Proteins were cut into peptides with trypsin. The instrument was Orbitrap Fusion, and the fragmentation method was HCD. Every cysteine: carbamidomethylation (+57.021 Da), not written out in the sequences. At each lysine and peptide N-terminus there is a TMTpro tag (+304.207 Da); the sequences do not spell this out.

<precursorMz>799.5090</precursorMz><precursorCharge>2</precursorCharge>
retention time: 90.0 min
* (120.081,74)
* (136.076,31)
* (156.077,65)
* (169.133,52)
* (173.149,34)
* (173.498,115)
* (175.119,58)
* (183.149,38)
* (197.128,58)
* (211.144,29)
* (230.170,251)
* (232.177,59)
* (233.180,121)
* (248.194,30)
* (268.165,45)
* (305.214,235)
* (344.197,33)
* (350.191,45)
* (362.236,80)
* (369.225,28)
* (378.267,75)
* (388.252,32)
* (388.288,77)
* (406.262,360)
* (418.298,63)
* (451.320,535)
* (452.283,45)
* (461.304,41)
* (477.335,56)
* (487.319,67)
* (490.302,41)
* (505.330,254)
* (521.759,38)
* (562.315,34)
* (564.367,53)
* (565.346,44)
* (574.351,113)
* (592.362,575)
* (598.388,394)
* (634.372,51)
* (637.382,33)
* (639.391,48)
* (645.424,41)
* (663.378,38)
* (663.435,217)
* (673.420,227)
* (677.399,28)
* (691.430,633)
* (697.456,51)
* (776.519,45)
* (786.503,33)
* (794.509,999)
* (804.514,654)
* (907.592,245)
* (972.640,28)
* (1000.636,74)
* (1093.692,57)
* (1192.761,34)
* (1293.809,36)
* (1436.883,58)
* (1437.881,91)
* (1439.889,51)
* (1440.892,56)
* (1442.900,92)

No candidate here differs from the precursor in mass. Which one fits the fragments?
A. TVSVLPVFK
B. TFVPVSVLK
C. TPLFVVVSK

A. Matched b and y ions per candidate: 13 for A, 3 for B and 3 for C.

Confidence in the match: 0.99
Peaks accounted for:
451.32,y1
598.39,y2
697.46,y3
794.51,y4
907.59,y5
1093.69,y7
1192.76,y8
406.26,b1
505.33,b2
592.36,b3
691.43,b4
804.51,b5
1000.64,b7
487.32,b2-H2O
574.35,b3-H2O
673.42,b4-H2O
786.50,b5-H2O
378.27,a1
477.34,a2
564.37,a3
663.44,a4
776.52,a5
972.64,a7
169.13,int PV-CO
183.15,int LP-CO
197.13,int PV
211.14,int LP
344.20,int PVF
120.08,F immonium
305.21,whole tag